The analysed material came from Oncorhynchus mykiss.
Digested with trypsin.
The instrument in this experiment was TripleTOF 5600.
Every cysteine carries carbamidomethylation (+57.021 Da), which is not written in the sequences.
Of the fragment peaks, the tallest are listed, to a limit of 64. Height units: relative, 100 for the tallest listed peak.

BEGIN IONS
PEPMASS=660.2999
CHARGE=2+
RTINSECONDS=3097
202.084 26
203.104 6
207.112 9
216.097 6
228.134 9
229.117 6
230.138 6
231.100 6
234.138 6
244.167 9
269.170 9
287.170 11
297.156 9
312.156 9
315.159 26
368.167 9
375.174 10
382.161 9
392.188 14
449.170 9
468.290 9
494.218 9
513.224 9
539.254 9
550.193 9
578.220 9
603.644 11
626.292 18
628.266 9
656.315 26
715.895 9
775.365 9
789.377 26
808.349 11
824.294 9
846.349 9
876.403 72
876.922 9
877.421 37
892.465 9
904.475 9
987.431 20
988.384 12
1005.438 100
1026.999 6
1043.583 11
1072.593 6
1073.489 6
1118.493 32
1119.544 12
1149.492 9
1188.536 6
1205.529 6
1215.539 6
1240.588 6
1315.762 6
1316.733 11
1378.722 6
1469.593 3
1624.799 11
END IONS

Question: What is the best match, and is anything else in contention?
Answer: {"NSLESYSFNMK": "98%"}

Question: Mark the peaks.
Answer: 1005.44 = y8 | 876.40 = y7 | 1118.49 = y9 | 202.08 = b2 | 315.16 = b3 | 987.43 = y8-18 | 626.29 = y5 | 392.19 = y3 | 988.38 = y8-17 | 287.17 = a3 | 375.17 = y3-17 | 494.22 = y8-18^2 | 297.16 = b3-18 | 513.22 = b5-18 | 539.25 = y4 | 1188.54 = y10-17 | 1205.53 = y10

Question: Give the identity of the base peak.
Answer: Assignment for m/z 1005.438: y8, i.e. the last 8 residues (ESYSFNMK), charge 1+.

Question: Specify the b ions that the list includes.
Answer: b2 and b3.